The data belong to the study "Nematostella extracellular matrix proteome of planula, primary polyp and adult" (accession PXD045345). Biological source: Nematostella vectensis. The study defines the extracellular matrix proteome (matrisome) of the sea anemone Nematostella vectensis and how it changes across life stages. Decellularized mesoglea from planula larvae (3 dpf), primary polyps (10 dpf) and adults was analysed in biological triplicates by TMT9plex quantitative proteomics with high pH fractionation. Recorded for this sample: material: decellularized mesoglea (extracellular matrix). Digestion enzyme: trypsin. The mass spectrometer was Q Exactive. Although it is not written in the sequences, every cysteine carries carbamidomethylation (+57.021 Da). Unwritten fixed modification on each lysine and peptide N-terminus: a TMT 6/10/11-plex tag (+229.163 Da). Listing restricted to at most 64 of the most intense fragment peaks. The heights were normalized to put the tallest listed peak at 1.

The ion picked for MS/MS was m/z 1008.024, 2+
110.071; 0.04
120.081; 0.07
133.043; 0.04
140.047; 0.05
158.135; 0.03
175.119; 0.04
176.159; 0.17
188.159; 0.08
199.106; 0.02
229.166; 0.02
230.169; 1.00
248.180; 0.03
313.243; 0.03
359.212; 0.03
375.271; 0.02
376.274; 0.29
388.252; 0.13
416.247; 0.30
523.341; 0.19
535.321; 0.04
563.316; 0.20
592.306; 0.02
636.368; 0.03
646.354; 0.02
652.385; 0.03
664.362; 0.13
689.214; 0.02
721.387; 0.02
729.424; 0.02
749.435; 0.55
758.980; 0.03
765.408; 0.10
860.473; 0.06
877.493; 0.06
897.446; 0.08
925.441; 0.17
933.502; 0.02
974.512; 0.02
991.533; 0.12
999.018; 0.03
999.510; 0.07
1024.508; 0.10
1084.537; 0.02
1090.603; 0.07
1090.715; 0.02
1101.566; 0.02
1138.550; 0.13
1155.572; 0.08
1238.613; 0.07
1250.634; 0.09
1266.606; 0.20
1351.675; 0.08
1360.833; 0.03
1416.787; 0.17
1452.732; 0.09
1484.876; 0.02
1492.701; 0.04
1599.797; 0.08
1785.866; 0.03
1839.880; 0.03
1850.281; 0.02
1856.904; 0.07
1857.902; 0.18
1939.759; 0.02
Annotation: 376.274 y1; 523.341 y2; 652.385 y3; 749.435 y4; 877.493 y5; 991.533 y6; 1090.603 y7; 1250.634 y8; 1351.675 y9; 1452.732 y10; 1599.797 y11; 416.247 b1; 563.316 b2; 664.362 b3; 765.408 b4; 925.441 b5; 1024.508 b6; 1138.550 b7; 1266.606 b8; 1492.701 b10; 860.473 y5-NH3; 974.512 y6-NH3; 646.354 b3-H2O; 388.252 a1; 535.321 a2; 636.368 a3; 897.446 a5; 1238.613 a8; 999.018 prec-H2O++; 999.510 prec-NH3++; 120.081 F immonium; 133.043 C(cam) immonium; 230.169 tag ion
What it could be: {"WFTTCVNQPEFK": 0.99}
PTMs: only the fixed ones
Molecular formula: C88[13C]8H141N19[15N]2O24S
Monoisotopic mass: 2014.0388 Da
Intensity explained: 76%
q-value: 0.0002
Source protein: Elongation factor 1-gamma (NEMVEDRAFT_v1g178546, A7RIW1)
Residues the ladder does not order: none